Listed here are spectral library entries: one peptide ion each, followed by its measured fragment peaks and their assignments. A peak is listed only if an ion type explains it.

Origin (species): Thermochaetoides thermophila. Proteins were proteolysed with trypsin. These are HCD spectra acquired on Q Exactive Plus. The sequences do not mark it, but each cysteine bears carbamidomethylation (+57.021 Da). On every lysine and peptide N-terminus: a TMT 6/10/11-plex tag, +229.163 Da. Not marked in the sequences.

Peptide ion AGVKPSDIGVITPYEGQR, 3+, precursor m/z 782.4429
#1 1531.772   99 (y14+)
#2 1232.661   318 (y11+)
#3 1119.577   230 (y10+)
#4 1086.098   70 (b17++)
#5 1062.556   61 (y9+)
#6 1023.064   120 (y17++)
#7 993.566   56 (b15++)
#8 963.489   250 (y8+)
#9 945.024   76 (y15++)
#10 850.404   226 (y7+)
#11 814.554   49 (b4+)
#12 798.988   256 (b12++)
#13 789.981   100 (b12-H2O++)
#14 776.779   153 (precursor-H2O+++ isotope)
#15 776.446   64 (precursor-H2O+++)
#16 749.356   328 (y6+)
#17 748.465   281 (b11++)
#18 732.324   54 (y6-NH3+)
#19 691.923   547 (b10++)
#20 642.389   371 (b9++)
#21 613.878   140 (b8++)
#22 557.336   999 (b7++)
#23 499.822   56 (b6++)
#24 457.296   85 (b3+)
#25 429.301   41 (a3+)
#26 407.780   201 (b4++)
#27 360.197   187 (y3+)
#28 301.207   70 (b1+)
#29 273.211   58 (a1+)
#30 230.169   387 (whole tag)
#31 175.118   140 (y1+)
ID confidence: very strong, 99%

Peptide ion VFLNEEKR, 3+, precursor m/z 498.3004
#1 1164.656   130 (y7+)
#2 1147.627   47 (y7-NH3+)
#3 1017.586   58 (y6+)
#4 961.517   406 (b6+)
#5 933.527   82 (a6+)
#6 904.501   55 (y5+)
#7 887.475   89 (y5-NH3+)
#8 832.476   354 (b5+)
#9 815.448   45 (b5-NH3+)
#10 804.482   117 (a5+)
#11 790.458   43 (y4+)
#12 773.433   101 (y4-NH3+)
#13 703.434   384 (b4+)
#14 659.890   345 (b7++)
#15 644.392   190 (y3-NH3+)
#16 589.390   431 (b3+)
#17 582.831   703 (y7++)
#18 574.318   48 (y7-NH3++)
#19 561.395   61 (a3+)
#20 532.372   80 (y2+)
#21 515.348   263 (y2-NH3+)
#22 509.296   110 (y6++)
#23 492.626   194 (precursor-NH3+++)
#24 492.296   118 (precursor-H2O+++)
#25 476.306   849 (b2+)
#26 452.756   45 (y5++)
#27 448.311   59 (a2+)
#28 444.239   91 (y5-NH3++)
#29 331.212   368 (y3++)
#30 329.238   488 (b1+)
#31 301.243   207 (a1+)
#32 266.691   999 (y2++)
#33 230.169   958 (whole tag)
#34 175.119   682 (y1+)
#35 158.092   89 (y1-NH3+)
#36 120.080   172 (F immonium)
#37 112.086   72 (R-NH3 immonium)
#38 102.055   93 (E immonium)
ID confidence: very strong, 99%

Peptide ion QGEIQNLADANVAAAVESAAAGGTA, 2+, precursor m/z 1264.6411
#1 1695.872   77 (b15+)
#2 1624.843   173 (b14+)
#3 1553.811   234 (b13+)
#4 1482.772   319 (b12+)
#5 1454.774   58 (a12+)
#6 1383.703   517 (b11+)
#7 1366.686   59 (b11-NH3+)
#8 1269.660   473 (b10+)
#9 1198.624   693 (b9+)
#10 1181.594   70 (b9-NH3+)
#11 1083.597   816 (b8+)
#12 1012.560   999 (b7+)
#13 984.569   112 (a7+)
#14 899.477   852 (b6+)
#15 871.482   59 (a6+)
#16 785.433   655 (b5+)
#17 768.404   73 (b5-NH3+)
#18 757.438   57 (a5+)
#19 657.375   485 (b4+)
#20 629.380   58 (a4+)
#21 587.277   80 (y8-H2O+)
#22 544.291   413 (b3+)
#23 516.296   63 (a3+)
#24 500.245   53 (y7-H2O+)
#25 485.234   52 (EIQN internal)
#26 447.218   58 (y6+)
#27 429.208   164 (y6-H2O+)
#28 427.228   61 (QNLA internal)
#29 415.248   55 (b2+)
#30 414.197   54 (NLAD internal)
#31 400.181   67 (DANV internal)
#32 376.181   73 (y5+)
#33 372.150   131 (ADAN internal)
#34 371.191   69 (EIQ internal)
#35 359.153   82 (ESAA internal)
#36 358.227   121 (b1+)
#37 358.171   254 (y5-H2O+)
#38 356.192   82 (IQN internal)
#39 313.186   75 (VAAA internal)
#40 301.149   52 (SAAA internal)
#41 301.113   87 (DAN internal)
#42 300.154   66 (GEI internal)
#43 288.117   61 (ESA internal)
#44 287.134   315 (y4-H2O+)
#45 285.155   140 (ANV internal)
#46 270.107   60 (ESA-H2O internal)
#47 242.149   84 (IQ internal)
#48 230.170   84 (whole tag)
#49 230.112   179 (y3-H2O+)
#50 229.117   52 (VE internal)
#51 216.096   58 (GGT internal)
#52 214.118   173 (NV internal)
#53 186.086   51 (AN internal)
#54 173.091   51 (y2-H2O+)
#55 171.112   90 (VA internal)
#56 159.076   66 (SA internal)
#57 143.080   51 (AA internal)
ID confidence: very strong, 99%